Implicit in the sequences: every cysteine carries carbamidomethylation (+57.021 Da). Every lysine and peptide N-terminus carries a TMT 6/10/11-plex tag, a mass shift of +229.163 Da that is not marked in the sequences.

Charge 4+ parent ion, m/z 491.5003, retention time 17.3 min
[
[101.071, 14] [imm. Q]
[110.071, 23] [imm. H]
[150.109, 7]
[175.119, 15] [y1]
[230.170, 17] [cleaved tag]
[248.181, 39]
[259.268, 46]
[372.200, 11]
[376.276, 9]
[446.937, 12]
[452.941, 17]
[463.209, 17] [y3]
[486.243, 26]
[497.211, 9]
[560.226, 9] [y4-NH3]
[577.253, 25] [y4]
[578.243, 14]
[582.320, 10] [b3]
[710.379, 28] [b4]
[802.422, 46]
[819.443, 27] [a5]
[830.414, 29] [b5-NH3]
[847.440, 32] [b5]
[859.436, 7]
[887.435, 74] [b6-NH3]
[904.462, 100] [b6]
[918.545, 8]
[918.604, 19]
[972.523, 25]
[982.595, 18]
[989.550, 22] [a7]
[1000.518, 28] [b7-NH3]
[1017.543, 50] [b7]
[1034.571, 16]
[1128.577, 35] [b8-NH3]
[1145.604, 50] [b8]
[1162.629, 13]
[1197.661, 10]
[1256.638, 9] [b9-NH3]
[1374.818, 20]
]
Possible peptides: {"HNTQHGLQQLNQCR": 0.99}
Mods: only the fixed ones | Elemental formula: C77[13C]4H132N29[15N]O25S | Intensity explained: 62% | Observed mass: 1961.972 Da

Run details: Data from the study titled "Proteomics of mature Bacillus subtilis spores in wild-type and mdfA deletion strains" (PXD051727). The sample was taken from Bacillus subtilis PY79. Sample conditions: strain: PY79; material: mature spores; extract: high pH reversed-phase peptide fraction; fraction: 5. enzyme=trypsin. Measurements were performed with Orbitrap Fusion as the instrument.